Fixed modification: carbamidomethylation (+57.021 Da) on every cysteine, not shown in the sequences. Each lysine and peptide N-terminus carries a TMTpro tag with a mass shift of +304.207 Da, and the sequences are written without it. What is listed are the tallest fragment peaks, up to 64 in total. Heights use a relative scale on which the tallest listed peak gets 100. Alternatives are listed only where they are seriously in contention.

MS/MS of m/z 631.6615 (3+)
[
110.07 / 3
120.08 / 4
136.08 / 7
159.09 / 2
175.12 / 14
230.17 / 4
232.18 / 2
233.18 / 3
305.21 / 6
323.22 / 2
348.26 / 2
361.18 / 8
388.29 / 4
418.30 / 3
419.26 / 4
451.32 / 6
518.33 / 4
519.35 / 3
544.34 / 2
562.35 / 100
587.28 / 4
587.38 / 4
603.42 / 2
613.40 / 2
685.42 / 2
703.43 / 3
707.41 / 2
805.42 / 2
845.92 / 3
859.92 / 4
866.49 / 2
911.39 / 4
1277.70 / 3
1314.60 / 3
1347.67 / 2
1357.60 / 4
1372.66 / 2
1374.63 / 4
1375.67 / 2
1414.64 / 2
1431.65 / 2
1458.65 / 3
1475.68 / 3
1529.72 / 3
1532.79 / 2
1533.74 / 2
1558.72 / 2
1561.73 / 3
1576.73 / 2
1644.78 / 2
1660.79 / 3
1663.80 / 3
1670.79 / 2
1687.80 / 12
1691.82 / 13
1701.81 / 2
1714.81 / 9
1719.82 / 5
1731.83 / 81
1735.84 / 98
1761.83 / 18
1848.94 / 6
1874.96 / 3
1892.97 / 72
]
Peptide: ITPSYVAFTPEGER with a sodium ion in place of a proton (+21.982 Da) (unlocalised)
Est. probability: 0.40
Peaks accounted for: immonium F (120.08); immonium Y (136.08); y1 (175.12); intact tag (305.21); y3 (361.18); b1 (418.30); b2 (519.35); b4-H2O (685.42); b4 (703.43); b5 (866.49); y8-NH3 (911.39); y12-NH3 (1357.60); y12 (1374.63); y13-NH3 (1458.65); y13 (1475.68); b11 (1532.79); prec (1892.97)

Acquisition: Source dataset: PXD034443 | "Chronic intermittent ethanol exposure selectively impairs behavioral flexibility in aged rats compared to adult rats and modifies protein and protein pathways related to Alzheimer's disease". The sample comes from Rattus norvegicus. Conditions of this sample: material: hippocampus; time: aged (70 weeks old at start); tmt mix: ethanol gavage and water gavage rats; fraction: 3. Digestion enzyme: trypsin. Which instrument? Q Exactive HF.